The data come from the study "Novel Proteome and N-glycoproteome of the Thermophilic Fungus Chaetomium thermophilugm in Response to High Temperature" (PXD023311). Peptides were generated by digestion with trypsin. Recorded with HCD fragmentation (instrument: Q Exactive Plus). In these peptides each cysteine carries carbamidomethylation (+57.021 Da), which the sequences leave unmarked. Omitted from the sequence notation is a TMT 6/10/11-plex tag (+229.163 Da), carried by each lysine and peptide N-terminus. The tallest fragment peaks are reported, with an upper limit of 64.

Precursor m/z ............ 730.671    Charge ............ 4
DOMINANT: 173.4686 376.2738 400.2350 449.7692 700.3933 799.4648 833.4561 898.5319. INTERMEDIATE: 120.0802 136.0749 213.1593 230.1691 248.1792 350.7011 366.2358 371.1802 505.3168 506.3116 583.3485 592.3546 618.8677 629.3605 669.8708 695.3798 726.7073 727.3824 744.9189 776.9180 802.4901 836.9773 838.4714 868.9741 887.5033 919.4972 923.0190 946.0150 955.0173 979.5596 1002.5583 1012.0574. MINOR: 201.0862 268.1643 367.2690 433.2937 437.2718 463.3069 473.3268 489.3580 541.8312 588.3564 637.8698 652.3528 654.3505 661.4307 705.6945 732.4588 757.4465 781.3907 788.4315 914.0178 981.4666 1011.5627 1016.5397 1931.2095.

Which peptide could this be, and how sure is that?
{"WAAAAVVLATALVDKEAEM(ox)EK": "90%"}

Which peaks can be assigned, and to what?
mz,ion
376.2738,y1
505.3168,y2
652.3528,y3
781.3907,y4
981.4666,y6
669.8708,y7^2
727.3824,y8^2
776.9180,y9^2
833.4561,y10^2
868.9741,y11^2
919.4972,y12^2
955.0173,y13^2
1011.5627,y14^2
629.3605,b4
700.3933,b5
799.4648,b6
898.5319,b7
588.3564,y3-CH4SO
788.4315,y5-CH4SO
637.8698,y7-CH4SO^2
695.3798,y8-CH4SO^2
744.9189,y9-CH4SO^2
836.9773,y11-CH4SO^2
887.5033,y12-CH4SO^2
923.0190,y13-CH4SO^2
946.0150,y13-H2O^2
979.5596,y14-CH4SO^2
1002.5583,y14-H2O^2
201.0862,internal EA
213.1593,internal VL
230.1691,intact tag

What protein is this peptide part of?
Uncharacterized protein (CTHT_0016770, G0S2C7, Chaetomium thermophilum), residues 337 to 357.

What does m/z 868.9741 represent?
m/z 868.9741 corresponds to y11^2, i.e. the last 11 residues (ALVDKEAEMEK), charge 2+.